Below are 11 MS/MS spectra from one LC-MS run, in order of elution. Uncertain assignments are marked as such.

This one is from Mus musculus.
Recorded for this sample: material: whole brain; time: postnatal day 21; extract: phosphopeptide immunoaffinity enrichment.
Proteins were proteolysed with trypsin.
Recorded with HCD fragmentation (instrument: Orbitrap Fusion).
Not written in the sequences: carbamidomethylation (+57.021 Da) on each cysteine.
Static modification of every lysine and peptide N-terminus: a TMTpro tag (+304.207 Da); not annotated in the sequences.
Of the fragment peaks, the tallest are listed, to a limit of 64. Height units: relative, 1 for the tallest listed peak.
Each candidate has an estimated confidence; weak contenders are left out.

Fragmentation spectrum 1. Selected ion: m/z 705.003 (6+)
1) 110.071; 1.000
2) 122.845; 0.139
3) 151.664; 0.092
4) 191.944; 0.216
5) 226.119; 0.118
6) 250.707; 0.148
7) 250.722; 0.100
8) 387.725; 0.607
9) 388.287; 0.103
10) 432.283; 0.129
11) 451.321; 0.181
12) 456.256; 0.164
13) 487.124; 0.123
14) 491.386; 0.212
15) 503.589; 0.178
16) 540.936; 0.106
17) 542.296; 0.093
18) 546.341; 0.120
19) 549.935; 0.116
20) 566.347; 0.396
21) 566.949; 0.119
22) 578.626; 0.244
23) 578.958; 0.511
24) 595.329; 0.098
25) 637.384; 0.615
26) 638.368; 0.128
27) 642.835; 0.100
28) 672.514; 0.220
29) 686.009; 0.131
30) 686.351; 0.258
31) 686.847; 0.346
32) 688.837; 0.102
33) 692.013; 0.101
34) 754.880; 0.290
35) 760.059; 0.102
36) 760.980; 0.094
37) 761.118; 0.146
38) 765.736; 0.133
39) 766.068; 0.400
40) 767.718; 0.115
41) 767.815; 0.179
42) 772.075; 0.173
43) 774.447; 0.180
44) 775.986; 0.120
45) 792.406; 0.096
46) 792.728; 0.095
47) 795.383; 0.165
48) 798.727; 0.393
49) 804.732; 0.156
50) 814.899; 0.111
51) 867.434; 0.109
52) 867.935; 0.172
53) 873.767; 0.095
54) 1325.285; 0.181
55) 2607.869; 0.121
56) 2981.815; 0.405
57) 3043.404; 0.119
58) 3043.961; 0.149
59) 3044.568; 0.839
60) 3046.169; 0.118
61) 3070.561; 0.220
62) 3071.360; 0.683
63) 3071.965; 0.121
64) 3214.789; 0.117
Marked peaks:
110.071  immonium H
387.725  y4(2+)
432.283  b3-H3PO4(2+)
451.321  y1
456.256  y5(2+)
503.589  y11(3+)
542.296  y7(2+)
546.341  b5-H3PO4(2+)
566.347  y2
578.626  y13(3+)
595.329  b5(2+)
637.384  y3
642.835  y9(2+)
686.351  y10(2+)
686.847  y10(2+) isotope
754.880  y11(2+)
774.447  y4
792.406  int(DDEK)
867.434  y13(2+)
867.935  y13(2+) isotope
Plausible peptides:
1. KGS(+79.97)LDS(+79.97)DNDDEKDPQHSSNATHHADK (highly likely, 90%)
Matched intensity: 39%; Taxon: Mus musculus

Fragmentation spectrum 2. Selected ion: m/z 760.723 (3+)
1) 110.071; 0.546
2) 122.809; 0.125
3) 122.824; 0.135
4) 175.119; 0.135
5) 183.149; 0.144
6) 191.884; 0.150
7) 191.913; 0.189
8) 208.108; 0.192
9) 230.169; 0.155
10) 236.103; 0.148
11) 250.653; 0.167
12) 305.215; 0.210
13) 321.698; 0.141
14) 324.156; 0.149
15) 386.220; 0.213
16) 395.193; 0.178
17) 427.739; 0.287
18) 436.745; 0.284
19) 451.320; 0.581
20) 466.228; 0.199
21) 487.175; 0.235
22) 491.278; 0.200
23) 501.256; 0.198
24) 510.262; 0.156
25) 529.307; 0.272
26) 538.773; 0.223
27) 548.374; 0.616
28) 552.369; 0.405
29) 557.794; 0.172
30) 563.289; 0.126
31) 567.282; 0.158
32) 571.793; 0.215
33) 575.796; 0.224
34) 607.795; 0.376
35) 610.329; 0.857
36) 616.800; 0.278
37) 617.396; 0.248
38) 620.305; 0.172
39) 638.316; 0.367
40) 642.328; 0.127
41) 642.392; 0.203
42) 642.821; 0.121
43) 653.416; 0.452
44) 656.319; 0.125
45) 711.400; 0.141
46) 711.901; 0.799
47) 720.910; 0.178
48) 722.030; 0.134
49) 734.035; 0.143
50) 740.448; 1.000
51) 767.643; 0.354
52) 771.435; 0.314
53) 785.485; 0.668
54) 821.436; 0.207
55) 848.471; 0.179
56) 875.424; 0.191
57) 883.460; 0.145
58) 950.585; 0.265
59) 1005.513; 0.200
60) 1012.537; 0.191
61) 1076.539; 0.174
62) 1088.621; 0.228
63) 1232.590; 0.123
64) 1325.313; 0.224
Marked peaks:
110.071  immonium H
305.215  tag ion
321.698  b3(2+)
386.220  b4(2+)
427.739  b5-H2O(2+)
436.745  b5(2+)
451.320  y1
501.256  b6-H2O(2+)
510.262  b6(2+)
529.307  b2
538.773  b7(2+)
552.369  y2
616.800  b9-H3PO4(2+)
642.392  b3
653.416  y3
740.448  y4
771.435  b4
950.585  y6
1012.537  b7-CH4SO
1076.539  b7
1232.590  b9-H3PO4
Plausible peptides:
1. SHLETM(+15.99)GSS(+79.97)PLSTTK (more likely than not, 80%)
2. SHLETM(+15.99)GS(+79.97)SPLSTTK (less likely, 20%)
Taxon: Mus musculus

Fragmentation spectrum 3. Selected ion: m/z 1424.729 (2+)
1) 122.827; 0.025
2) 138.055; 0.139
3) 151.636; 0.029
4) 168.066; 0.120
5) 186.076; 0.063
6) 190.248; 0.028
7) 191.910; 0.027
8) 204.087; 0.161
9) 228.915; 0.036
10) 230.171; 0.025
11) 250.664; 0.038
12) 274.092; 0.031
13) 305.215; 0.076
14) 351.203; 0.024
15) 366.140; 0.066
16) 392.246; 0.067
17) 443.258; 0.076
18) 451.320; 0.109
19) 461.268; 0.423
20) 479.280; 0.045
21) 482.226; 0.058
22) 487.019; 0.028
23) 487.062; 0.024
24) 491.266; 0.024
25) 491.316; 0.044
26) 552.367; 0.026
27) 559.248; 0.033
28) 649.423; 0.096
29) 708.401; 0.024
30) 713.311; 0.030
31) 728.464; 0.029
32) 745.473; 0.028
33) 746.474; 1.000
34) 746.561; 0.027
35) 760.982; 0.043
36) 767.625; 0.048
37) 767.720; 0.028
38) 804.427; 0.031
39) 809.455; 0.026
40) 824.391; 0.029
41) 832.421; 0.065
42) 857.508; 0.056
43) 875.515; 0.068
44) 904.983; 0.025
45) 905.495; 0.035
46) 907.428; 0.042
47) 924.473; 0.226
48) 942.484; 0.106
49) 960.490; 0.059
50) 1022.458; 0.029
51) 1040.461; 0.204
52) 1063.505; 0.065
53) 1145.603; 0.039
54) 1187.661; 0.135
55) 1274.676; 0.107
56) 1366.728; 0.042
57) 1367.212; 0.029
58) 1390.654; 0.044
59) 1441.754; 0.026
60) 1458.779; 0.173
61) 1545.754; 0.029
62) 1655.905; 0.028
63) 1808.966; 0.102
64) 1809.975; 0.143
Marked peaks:
305.215  tag ion
351.203  int(PGPV)
392.246  b1
451.320  y1
461.268  b2-H3PO4
482.226  int(PPATD)
552.367  y2
559.248  b2
649.423  y3
728.464  y4-H2O
746.474  y4
824.391  b5
857.508  y5-H2O
875.515  y5
904.983  y15(2+)
907.428  b6-H2O
942.484  b7-H3PO4
1022.458  b7-H2O
1040.461  b7
1145.603  y20(2+)
1187.661  y8
1274.676  y9
1390.654  b11
1441.754  y11-NH3
1458.779  y11
1808.966  y15
1809.975  y15 isotope
Plausible peptides:
1. SS(+79.97)PPATDPGPVPSSPSQEPPTK (almost certain, 99%)
Matched intensity: 63%; Taxon: Mus musculus

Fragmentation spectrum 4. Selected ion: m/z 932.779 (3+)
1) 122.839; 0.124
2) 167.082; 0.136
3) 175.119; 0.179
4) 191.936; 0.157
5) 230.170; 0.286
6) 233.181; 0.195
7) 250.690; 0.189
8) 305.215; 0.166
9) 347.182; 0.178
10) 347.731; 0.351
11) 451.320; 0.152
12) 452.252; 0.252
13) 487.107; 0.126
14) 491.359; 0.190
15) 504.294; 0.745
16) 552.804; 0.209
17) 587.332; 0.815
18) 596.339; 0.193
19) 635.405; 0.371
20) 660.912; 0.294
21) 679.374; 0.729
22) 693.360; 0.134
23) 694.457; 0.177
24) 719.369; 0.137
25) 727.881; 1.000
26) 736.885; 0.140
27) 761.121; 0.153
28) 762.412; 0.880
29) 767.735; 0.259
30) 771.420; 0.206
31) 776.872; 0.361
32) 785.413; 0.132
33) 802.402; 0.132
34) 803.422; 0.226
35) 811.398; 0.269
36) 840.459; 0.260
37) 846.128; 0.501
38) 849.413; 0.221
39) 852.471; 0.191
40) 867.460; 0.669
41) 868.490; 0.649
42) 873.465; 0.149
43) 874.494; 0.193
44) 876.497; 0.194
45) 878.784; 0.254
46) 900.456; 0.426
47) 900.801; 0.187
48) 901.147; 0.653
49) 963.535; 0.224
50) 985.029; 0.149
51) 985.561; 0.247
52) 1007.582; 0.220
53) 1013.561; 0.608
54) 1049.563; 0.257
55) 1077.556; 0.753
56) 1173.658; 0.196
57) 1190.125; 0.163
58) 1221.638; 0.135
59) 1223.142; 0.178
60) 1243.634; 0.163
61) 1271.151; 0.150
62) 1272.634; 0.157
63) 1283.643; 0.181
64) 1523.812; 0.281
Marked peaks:
175.119  y1
305.215  tag ion
347.731  y3(2+)
452.252  b1
504.294  y6(2+)
587.332  y8-H3PO4(2+)
679.374  y10-H3PO4(2+)
693.360  b4
694.457  y3
803.422  b6-CH4SO
811.398  y12-H3PO4(2+)
849.413  b6-H2O
1007.582  y6
1013.561  b8-CH4SO
1049.563  a8
1077.556  b8
1173.658  y8-H3PO4
1243.634  b10-H3PO4
Plausible peptides:
1. M(+15.99)GPSSSPIPS(+79.97)PSPS(+79.97)PTDSKR (less likely, 35%)
2. M(+15.99)GPSSS(+79.97)PIPSPSPS(+79.97)PTDSKR (less likely, 25%)
3. M(+15.99)GPSS(+79.97)SPIPSPSPS(+79.97)PTDSKR (less likely, 10%)
4. M(+15.99)GPSSSPIPSPS(+79.97)PS(+79.97)PTDSKR (less likely, 10%)
Taxon: Mus musculus

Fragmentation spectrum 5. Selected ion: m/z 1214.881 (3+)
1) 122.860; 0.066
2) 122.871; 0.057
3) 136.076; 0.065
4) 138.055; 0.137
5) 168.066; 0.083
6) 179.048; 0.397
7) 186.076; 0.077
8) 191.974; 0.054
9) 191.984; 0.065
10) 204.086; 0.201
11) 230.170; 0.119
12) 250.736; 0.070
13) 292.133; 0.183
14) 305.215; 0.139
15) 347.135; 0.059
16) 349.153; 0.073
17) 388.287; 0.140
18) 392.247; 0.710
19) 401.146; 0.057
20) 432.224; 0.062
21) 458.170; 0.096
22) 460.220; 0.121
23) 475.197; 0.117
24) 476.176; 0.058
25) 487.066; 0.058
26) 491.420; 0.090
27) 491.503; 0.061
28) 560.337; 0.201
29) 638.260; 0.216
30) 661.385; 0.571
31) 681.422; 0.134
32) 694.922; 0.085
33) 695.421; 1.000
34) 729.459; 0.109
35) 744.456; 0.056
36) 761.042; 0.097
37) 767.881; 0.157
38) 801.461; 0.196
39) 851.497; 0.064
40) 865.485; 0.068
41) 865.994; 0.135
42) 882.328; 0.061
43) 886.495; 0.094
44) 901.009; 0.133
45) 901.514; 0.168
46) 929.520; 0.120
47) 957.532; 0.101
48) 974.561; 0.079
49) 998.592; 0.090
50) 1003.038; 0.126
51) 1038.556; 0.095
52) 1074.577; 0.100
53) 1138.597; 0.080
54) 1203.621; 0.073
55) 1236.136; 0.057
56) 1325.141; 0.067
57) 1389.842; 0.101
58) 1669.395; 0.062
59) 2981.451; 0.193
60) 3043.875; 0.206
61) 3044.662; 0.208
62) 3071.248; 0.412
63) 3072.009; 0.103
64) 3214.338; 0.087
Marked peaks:
136.076  immonium Y
179.048  y1
292.133  y2
305.215  tag ion
349.153  y3
392.247  b1
475.197  y5-H3PO4
560.337  b3
638.260  y6-H3PO4
661.385  b4
695.421  b8(2+)
729.459  int(PQAK)
801.461  b10(2+)
865.485  b12(2+)
865.994  b12(2+) isotope
882.328  y8-H3PO4
886.495  b6
901.009  b13(2+)
901.514  b13(2+) isotope
929.520  b14(2+)
957.532  b7
1003.038  b15(2+)
1038.556  b16(2+)
1138.597  b18(2+)
1389.842  b8
Plausible peptides:
1. SPATPQAKPDGAAGM(+15.99)AAEEEEDEYS(+79.97)GGLC (almost certain, 98%)
Matched intensity: 56%; Taxon: Mus musculus

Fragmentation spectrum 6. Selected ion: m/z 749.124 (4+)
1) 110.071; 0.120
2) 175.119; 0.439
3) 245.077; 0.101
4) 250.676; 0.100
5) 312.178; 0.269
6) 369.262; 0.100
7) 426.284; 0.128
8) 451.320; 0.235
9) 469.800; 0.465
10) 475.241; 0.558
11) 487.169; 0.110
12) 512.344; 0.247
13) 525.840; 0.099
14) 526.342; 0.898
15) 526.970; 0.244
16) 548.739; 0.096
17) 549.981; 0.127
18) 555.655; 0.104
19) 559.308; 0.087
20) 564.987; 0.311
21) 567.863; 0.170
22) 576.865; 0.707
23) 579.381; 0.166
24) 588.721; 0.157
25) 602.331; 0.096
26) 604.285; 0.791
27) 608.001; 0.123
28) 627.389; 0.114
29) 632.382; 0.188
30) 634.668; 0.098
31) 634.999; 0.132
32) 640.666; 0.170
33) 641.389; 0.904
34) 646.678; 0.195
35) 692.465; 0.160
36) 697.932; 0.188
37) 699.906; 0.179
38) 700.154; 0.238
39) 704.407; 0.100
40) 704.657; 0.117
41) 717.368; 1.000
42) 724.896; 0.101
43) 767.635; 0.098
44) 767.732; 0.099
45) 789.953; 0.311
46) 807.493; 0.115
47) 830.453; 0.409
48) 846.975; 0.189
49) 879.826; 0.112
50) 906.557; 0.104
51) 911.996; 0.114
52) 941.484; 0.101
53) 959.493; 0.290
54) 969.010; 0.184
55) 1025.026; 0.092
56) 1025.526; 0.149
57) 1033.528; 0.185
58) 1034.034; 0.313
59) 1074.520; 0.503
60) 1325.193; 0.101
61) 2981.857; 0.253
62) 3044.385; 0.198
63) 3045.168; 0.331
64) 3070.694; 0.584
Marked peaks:
110.071  immonium H
175.119  y1
245.077  int(ED)
312.178  y2
369.262  b1(2+)
426.284  b2(2+)
469.800  b3(2+)
475.241  y3
526.342  b4(2+)
567.863  b5-H2O(2+)
576.865  b5(2+)
604.285  y4
632.382  b6-H2O(2+)
641.389  b6(2+)
697.932  b7(2+)
717.368  y5
789.953  b9-H3PO4(2+)
830.453  y6
846.975  b10-H3PO4(2+)
941.484  y7-H2O
959.493  y7
969.010  b12-H3PO4(2+)
1033.528  b13-H3PO4(2+)
1034.034  b13-H3PO4(2+) isotope
1074.520  y8
Plausible peptides:
1. KNSITEIS(+79.97)DNEDELLEYHR (almost certain, 98%)
Matched intensity: 60%; Taxon: Mus musculus

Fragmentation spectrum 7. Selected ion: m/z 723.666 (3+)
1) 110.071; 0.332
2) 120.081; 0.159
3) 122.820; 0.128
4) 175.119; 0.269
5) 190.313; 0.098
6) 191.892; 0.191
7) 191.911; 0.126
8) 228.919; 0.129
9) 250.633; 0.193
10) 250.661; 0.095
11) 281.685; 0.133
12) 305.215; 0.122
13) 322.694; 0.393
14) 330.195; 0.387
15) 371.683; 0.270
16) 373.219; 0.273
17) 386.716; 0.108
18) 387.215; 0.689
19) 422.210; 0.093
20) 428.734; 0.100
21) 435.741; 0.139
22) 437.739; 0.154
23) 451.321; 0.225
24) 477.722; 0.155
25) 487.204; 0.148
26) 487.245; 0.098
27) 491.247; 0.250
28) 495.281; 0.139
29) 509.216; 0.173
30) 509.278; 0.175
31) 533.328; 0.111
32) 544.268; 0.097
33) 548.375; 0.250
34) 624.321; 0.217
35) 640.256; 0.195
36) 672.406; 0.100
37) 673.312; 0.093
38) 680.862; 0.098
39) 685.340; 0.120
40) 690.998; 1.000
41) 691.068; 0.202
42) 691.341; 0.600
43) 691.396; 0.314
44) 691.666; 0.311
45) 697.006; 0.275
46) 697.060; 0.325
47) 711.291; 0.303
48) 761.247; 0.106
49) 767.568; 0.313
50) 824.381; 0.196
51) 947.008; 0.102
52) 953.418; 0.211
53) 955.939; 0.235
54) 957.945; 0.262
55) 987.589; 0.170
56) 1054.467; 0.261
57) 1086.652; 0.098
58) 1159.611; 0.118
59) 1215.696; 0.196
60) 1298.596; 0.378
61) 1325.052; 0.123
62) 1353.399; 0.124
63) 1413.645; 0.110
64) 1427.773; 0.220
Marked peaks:
120.081  immonium F
175.119  y1
305.215  tag ion
330.195  b3-H3PO4(2+)
387.215  b4-H3PO4(2+)
435.741  b5-H3PO4(2+)
509.216  y4
509.278  b6-H3PO4(2+)
624.321  b8-H3PO4(2+)
640.256  y5
673.312  b8(2+)
680.862  b9-H3PO4(2+)
690.998  prec-H3PO4(3+)
711.291  y6
824.381  y7
953.418  y8
1054.467  y9
1298.596  y11
Plausible peptides:
1. RES(+79.97)NPFTEIAMSSCR (almost certain, 99%)
Matched intensity: 37%

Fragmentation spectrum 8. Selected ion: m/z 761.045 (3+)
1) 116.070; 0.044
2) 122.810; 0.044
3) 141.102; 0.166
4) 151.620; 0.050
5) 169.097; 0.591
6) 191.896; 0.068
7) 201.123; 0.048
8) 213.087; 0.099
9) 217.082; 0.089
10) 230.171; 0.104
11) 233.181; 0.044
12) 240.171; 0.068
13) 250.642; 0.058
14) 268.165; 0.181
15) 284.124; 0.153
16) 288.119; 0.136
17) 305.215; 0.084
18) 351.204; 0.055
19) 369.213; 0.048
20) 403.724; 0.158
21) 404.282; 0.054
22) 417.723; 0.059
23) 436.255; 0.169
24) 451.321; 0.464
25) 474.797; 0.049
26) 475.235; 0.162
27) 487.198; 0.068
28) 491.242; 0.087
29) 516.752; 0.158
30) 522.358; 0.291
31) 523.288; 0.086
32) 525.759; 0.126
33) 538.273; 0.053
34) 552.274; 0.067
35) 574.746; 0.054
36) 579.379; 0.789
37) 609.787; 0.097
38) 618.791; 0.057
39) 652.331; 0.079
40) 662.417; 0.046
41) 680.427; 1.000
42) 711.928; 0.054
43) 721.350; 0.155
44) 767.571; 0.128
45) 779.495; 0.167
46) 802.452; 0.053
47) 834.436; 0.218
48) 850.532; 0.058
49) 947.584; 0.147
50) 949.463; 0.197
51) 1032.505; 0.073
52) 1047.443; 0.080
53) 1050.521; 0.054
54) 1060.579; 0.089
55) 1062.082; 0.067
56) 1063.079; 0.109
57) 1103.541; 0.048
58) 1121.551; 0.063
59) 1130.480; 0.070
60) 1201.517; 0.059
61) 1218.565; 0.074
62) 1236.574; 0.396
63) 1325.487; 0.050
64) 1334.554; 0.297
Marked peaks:
141.102  int(PA-CO)
169.097  int(PA)
201.123  int(VT)
213.087  int(DP)
217.082  int(SE)
268.165  int(PAV)
284.124  int(ADP)
288.119  int(DTA)
305.215  tag ion
369.213  int(PAVT)
436.255  b1
451.321  y1
522.358  y2
523.288  b2
579.379  y3
652.331  b3
662.417  y4-H2O
680.427  y4
721.350  b4-H3PO4
779.495  y5
834.436  b5-H3PO4
850.532  y6
947.584  y7
949.463  b6-H3PO4
1047.443  b6
1121.551  b8-H3PO4
1130.480  b7-H2O
1201.517  b8-H2O
1236.574  b9-H3PO4
1334.554  b9
Plausible peptides:
1. MSES(+79.97)LDTADPAVTGAK (almost certain, 99%)
Matched intensity: 71%; Taxon: Mus musculus

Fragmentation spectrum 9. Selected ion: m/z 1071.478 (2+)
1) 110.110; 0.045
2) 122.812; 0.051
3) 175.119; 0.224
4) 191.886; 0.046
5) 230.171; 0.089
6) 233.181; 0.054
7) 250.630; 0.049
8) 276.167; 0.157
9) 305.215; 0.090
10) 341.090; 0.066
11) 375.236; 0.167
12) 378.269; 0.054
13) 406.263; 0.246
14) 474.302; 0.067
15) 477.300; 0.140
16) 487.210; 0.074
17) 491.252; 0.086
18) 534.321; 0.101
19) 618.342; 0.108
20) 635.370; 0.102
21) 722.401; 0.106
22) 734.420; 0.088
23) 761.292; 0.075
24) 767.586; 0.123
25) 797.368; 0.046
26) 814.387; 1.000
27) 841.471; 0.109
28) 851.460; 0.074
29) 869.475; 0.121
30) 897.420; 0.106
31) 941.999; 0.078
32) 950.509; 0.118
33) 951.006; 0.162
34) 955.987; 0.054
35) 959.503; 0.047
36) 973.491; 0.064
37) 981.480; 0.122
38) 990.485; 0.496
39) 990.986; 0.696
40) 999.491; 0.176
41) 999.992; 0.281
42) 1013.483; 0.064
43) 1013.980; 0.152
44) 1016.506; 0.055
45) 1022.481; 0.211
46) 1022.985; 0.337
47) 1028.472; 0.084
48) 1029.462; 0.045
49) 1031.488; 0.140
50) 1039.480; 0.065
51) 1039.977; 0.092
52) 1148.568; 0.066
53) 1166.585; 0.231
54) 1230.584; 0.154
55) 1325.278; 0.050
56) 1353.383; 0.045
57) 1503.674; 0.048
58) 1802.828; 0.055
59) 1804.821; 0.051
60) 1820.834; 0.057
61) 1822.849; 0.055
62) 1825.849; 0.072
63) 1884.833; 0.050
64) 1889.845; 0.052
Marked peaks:
175.119  y1
276.167  y2
305.215  tag ion
375.236  y3
378.269  a1
406.263  b1
474.302  y4
477.300  b2
534.321  b3
635.370  b4
722.401  b5
797.368  y6-NH3
814.387  y6
841.471  a6
851.460  b6-H2O
869.475  b6
897.420  y7-H3PO4
1016.506  b7
1022.481  prec-H3PO4(2+)
1022.985  prec-H3PO4(2+) isotope
1028.472  y8-H3PO4
1039.480  prec-CH4SO(2+)
1039.977  prec-CH4SO(2+) isotope
1230.584  b9-H3PO4
Plausible peptides:
1. TAGTSFM(+15.99)MT(+79.97)PY(+79.97)VVTR (almost certain, 99%)
Matched intensity: 47%

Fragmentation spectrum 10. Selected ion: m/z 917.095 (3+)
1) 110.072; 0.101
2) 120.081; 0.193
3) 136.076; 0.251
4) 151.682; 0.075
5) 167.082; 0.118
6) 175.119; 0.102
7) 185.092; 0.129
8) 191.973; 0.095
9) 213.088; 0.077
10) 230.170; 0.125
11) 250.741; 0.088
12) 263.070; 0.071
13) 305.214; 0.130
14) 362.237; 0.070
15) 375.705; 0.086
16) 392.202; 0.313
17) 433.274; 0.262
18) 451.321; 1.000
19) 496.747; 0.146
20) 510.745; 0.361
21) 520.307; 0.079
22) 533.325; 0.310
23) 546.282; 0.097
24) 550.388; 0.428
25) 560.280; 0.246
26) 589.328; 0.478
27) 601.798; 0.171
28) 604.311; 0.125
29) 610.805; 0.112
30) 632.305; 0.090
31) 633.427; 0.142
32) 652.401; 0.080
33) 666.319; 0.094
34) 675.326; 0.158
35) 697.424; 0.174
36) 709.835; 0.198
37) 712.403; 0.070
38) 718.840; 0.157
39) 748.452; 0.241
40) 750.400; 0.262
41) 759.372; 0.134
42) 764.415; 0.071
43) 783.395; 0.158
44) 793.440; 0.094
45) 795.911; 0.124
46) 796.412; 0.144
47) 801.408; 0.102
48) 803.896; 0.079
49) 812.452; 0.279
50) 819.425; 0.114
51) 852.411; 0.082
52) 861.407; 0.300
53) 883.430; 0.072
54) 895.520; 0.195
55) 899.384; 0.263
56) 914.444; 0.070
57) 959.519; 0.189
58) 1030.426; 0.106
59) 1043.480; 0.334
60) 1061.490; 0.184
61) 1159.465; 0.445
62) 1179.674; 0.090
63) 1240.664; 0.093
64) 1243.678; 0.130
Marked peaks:
120.081  immonium F
136.076  immonium Y
167.082  int(PS-H2O)
185.092  int(PS)
213.088  int(PD)
263.070  int(DM(+15.99))
305.214  tag ion
362.237  b1
433.274  b2
451.321  y1
520.307  b3
550.388  y2
589.328  b4-H3PO4
633.427  y3-CH4SO
697.424  y3
748.452  y4-CH4SO
795.911  y12(2+)
796.412  y12(2+) isotope
801.408  b6-H3PO4
812.452  y4
895.520  y5-CH4SO
899.384  b6
959.519  y5
1030.426  b7
1061.490  b8-H3PO4
1159.465  b8
1179.674  y9-CH4SO
1243.678  y9
Plausible peptides:
1. GASS(+79.97)PDMEPSYGGGLFDM(+15.99)VK (almost certain, 98%)
Matched intensity: 54%; Taxon: Mus musculus

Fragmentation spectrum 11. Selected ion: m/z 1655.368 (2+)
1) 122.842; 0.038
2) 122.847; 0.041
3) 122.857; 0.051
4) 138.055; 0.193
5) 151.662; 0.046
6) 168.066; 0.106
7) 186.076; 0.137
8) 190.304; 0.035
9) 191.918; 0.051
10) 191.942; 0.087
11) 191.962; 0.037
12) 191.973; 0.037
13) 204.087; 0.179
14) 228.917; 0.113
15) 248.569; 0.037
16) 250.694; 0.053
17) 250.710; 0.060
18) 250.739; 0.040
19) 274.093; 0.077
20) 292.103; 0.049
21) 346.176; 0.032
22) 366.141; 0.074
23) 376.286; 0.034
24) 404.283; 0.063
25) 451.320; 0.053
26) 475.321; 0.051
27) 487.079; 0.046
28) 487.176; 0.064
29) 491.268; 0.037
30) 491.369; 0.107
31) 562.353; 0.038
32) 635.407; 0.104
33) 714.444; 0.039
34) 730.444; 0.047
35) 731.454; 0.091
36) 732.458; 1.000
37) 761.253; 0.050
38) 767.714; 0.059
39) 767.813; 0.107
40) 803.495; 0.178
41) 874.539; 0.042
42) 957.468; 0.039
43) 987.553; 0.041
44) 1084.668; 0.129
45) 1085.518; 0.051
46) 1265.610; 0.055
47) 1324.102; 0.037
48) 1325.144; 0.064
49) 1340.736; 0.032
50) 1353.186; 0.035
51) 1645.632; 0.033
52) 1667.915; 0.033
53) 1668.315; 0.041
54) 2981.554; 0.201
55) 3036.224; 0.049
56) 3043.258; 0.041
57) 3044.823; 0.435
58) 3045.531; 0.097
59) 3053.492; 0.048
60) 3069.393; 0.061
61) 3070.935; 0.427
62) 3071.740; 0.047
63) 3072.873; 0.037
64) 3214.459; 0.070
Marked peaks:
376.286  a1
404.283  b1
451.320  y1
475.321  b2
562.353  b3
635.407  y3
714.444  y4-H2O
730.444  b5-H3PO4
732.458  y4
803.495  y5
874.539  y6
957.468  b6
987.553  b7-H3PO4
1084.668  y8
1085.518  b7
Plausible peptides:
1. VASS(+79.97)VEQLNIIEDEVSQPLAAPPSK (highly likely, 95%)
Matched intensity: 32%; Taxon: Mus musculus